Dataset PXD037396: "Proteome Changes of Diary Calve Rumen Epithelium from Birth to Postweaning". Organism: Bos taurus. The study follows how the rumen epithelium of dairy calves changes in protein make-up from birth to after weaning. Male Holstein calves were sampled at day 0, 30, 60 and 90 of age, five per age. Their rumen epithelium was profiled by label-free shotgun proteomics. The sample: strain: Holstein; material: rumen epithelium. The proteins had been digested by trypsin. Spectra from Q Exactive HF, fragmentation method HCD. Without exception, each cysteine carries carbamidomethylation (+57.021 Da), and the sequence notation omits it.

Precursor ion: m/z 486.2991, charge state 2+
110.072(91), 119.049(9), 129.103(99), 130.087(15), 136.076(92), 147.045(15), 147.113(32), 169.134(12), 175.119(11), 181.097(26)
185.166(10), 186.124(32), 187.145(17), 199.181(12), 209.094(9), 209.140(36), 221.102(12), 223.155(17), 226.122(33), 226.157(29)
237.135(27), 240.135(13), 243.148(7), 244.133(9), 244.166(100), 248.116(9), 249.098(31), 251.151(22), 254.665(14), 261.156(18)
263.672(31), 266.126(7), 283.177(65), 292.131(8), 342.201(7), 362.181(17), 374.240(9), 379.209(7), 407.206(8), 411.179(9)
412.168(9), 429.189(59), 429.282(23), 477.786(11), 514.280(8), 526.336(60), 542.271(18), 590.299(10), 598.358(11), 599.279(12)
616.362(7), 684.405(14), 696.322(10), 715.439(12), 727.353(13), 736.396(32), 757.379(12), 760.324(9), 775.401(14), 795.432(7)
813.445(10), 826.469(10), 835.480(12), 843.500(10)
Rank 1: KQVEILNK
Confidence: firm, 98%
Modified residues: none
Chemical formula: C43H78N12O13
Calculated mass: 970.5811 Da
Cleavages seen: 7 of 7
Observed mass: 970.584 Da
Matched peaks: 129.103 [y1-18]; 130.087 [y1-17]; 147.113 [y1]; 240.135 [b2-17]; 244.133 [y2-17]; 244.166 [y4(2+)]; 261.156 [y2]; 374.240 [y3]; 477.786 [parent-17(2+)]; 598.358 [b5]; 616.362 [y5]; 715.439 [y6]; 826.469 [y7-17]; 843.500 [y7]